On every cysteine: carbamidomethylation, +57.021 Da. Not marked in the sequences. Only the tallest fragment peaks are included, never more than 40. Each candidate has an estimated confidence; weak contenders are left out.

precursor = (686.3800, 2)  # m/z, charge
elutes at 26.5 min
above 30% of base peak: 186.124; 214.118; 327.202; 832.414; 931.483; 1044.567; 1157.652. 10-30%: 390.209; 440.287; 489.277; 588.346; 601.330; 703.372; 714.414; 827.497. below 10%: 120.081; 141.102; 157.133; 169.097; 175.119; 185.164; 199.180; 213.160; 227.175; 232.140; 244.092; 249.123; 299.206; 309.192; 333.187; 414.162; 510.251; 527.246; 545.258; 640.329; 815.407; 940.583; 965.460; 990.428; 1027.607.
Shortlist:
1. NVLIVEDVVGTGR as its M+1 isotope: 0.90
Modified residues: none; Molecular formula: C59H103N17O20; Intensity explained: 79%; Source protein: Phosphoribosyltransferase domain-containing protein 1 (PRTFDC1, Q9NRG1)
Peaks accounted for: 175.119 [y1]; 185.164 [internal VL-CO]; 186.124 [a2]; 199.180 [internal LI-CO]; 213.160 [internal VL]; 214.118 [b2]; 227.175 [internal LI]; 232.140 [y2]; 299.206 [a3]; 309.192 [b3-H2O]; 327.202 [b3]; 333.187 [y3]; 390.209 [y4]; 440.287 [b4]; 489.277 [y5]; 588.346 [y6]; 703.372 [y7]; 832.414 [y8]; 931.483 [y9]; 1044.567 [y10]; 1157.652 [y11]

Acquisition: This sample is of Homo sapiens origin. Recorded for this sample: run type: fraction series; strain: HEK293; material: cells; fraction: 08. enzyme=trypsin. Fragment ions were generated by HCD.